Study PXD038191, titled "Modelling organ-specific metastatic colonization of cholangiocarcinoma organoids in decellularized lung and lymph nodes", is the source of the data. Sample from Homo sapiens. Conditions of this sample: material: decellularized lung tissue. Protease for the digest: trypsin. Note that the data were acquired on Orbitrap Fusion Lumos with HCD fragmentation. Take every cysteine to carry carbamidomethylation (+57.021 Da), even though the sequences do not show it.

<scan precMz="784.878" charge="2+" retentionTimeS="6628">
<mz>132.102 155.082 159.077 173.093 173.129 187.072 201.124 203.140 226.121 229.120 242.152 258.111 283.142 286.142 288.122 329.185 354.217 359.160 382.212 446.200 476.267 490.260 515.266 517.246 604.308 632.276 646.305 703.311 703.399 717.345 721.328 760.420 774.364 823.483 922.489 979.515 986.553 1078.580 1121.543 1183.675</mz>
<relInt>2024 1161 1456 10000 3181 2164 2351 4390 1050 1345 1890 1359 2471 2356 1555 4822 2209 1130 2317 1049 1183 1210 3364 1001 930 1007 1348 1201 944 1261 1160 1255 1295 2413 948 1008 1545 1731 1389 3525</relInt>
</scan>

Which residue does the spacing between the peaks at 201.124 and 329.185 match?
Subtraction gives 128.061, which matches the residue mass of glutamine (Q) (128.059).

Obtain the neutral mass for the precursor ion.
First m/z − 1.00728, then × 2: 1567.741 Da.

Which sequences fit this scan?
SLQWMAGGTFTGEAL (99%)

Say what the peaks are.
132.102,y1
173.129,a2
201.124,b2
203.140,y2
258.111,int GEA
288.122,int TGE
329.185,b3
359.160,int TGEA
490.260,y5
515.266,b4
646.305,b5
717.345,b6
774.364,b7